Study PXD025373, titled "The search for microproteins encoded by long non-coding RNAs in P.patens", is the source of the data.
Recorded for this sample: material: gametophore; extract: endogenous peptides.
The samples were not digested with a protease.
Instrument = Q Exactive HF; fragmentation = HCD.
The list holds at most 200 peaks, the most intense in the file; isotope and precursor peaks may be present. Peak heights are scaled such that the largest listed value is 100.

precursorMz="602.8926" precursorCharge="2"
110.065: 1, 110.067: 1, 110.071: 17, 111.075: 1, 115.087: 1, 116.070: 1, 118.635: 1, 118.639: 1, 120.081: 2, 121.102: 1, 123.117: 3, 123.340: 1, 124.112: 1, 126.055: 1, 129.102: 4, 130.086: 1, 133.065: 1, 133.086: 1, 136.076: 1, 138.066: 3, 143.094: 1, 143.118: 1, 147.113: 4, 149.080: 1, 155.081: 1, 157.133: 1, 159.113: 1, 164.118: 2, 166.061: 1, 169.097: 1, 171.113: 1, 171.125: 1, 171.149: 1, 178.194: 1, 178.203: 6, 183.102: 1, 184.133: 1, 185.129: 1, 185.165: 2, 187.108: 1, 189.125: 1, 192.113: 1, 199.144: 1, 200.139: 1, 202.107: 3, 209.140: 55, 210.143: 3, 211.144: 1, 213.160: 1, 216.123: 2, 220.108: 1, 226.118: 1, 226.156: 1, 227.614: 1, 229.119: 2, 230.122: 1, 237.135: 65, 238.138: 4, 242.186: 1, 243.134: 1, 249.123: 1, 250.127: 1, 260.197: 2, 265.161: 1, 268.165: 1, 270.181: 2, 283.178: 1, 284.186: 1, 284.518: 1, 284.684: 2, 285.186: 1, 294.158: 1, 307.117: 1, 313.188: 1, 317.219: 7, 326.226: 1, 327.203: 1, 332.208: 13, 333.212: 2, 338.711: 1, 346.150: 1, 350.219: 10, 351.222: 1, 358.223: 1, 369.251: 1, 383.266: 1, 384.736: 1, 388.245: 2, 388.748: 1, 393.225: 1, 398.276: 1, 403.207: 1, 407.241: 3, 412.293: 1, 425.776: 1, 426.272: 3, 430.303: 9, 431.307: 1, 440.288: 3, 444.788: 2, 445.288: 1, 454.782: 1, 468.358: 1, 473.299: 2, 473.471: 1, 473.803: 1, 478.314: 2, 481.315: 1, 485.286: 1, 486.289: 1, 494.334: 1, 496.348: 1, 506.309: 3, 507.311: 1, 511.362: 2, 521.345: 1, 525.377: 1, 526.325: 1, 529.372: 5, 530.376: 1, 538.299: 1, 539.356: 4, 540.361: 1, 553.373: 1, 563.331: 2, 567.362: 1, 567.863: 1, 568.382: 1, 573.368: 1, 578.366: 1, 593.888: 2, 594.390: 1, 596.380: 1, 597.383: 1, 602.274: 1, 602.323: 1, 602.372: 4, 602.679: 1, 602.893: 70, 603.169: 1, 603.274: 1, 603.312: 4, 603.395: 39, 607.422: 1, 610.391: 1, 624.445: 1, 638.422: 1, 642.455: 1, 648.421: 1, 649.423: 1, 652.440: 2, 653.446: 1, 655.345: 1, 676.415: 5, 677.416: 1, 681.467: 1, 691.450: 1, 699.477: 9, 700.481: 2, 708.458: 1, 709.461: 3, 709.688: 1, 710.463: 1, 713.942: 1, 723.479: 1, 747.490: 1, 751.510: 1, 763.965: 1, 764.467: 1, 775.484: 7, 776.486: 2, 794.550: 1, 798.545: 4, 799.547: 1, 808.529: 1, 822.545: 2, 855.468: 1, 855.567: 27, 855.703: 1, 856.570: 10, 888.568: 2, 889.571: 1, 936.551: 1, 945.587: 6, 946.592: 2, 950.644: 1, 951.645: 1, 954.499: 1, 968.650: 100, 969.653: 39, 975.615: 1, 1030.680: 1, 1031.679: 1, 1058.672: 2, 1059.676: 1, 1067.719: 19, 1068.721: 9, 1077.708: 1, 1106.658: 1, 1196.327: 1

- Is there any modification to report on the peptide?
  Modifications to report: none.

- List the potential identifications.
  HVIGVGIVLGLK
How sure: near certain
Lower-ranked matches: none

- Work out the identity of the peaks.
  110.07  Imm-H
111.08  Imm-H iso1
129.10  y1-H2O
130.09  y1-NH3
143.12  int IG-CO
147.11  y1
171.11  int IG
185.17  int VI-CO
209.14  a2
210.14  a2 iso1
211.14  a2 iso2
213.16  int VI
237.14  b2
238.14  b2 iso1
242.19  y2-H2O
260.20  y2
270.18  int VIG
317.22  y3
327.20  int IGVG
332.21  b3-H2O
333.21  b3-H2O iso1
338.71  b7²⁺
350.22  b3
351.22  b3 iso1
369.25  int VIGV
383.27  int GIVL
388.25  b8²⁺
388.75  b8²⁺ iso1
407.24  b4
412.29  y4-H2O
430.30  y4
431.31  y4 iso1
444.79  b9²⁺
445.29  b9²⁺ iso1
473.30  b10²⁺
473.80  b10²⁺ iso1
478.31  a5
506.31  b5
507.31  b5 iso1
529.37  y5
530.38  y5 iso1
563.33  b6
593.89  prec-H2O²⁺
594.39  prec-H2O²⁺ iso1
602.89  prec²⁺
642.46  y6
648.42  a7
649.42  a7 iso1
676.42  b7
677.42  b7 iso1
699.48  y7
700.48  y7 iso1
747.49  a8
775.48  b8
776.49  b8 iso1
798.55  y8
799.55  y8 iso1
855.57  y9
856.57  y9 iso1
888.57  b9
889.57  b9 iso1
945.59  b10
946.59  b10 iso1
968.65  y10
969.65  y10 iso1
1030.68  a11
1031.68  a11 iso1
1058.67  b11
1059.68  b11 iso1
1067.72  y11
1068.72  y11 iso1

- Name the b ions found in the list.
  b2, b3, b4, b5, b6, b7, b8, b9, b10 and b11.

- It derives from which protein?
  PSI-K (LOC112280125, A0A2K1KU02), residues 116 to 127 (shared; other genes: 1).

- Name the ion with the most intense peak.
  That's y10 at m/z 968.650, in other words the last 10 residues (IGVGIVLGLK), charge 1+.